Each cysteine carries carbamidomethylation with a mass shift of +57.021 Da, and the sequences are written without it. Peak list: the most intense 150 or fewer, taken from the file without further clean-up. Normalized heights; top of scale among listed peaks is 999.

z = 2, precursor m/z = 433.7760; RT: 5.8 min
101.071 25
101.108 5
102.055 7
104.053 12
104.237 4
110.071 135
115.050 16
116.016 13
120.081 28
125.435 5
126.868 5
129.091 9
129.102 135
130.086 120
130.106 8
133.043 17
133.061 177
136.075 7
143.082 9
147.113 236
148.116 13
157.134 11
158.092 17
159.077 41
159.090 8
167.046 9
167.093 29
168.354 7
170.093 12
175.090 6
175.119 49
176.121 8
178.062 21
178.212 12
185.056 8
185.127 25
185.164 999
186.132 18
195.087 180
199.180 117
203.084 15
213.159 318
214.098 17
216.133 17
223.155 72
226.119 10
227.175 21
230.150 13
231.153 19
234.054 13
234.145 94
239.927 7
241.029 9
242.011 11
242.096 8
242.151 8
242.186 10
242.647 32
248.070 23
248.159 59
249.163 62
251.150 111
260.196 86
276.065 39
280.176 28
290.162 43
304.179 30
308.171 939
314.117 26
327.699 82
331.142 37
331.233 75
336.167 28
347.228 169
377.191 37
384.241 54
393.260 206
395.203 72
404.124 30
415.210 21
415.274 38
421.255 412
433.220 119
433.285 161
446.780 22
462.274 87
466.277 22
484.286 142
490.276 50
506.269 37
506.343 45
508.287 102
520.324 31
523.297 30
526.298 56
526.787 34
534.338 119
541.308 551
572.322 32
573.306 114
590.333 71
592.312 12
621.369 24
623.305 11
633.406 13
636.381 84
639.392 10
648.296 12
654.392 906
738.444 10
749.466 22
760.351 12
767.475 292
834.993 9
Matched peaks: y1 (147.113) | y2 (234.145) | y3 (347.228) | y4 (484.286) | y4++ (242.647) | y5 (541.308) | y6 (654.392) | y6++ (327.699) | y7 (767.475) | y7++ (384.241) | b2 (213.159) | b5 (520.324) | b6 (633.406) | y1-H2O (129.102) | y1-NH3 (130.086) | y2-H2O (216.133) | y4-H2O (466.277) | y5-H2O (523.297) | y6-H2O (636.381) | y7-H2O (749.466) | a2 (185.164) | int. GH-CO (167.093) | int. GH (195.087) | int. LI-CO (199.180) | int. HI-CO (223.155) | int. LI (227.175) | int. HI (251.150) | int. IGH (308.171) | int. GHIS (395.203) | int. LIGH (421.255) | imm(K) (101.108) | imm(H) (110.071) | y1-H2O isotope (130.106) | y1 isotope (148.116)
Proposed sequence: VLIGHISK, probability 99%
Modified residues: none; Calculated mass: 865.5385 Da; Error: -1.3 ppm; Intensity explained: 70%; Bond coverage: 7 of 7; Neutral mass: 865.537 Da

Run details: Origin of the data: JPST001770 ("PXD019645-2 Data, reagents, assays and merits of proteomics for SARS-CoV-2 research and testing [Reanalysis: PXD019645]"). Digested with trypsin. Tandem mass spectra were obtained on Orbitrap Fusion Lumos.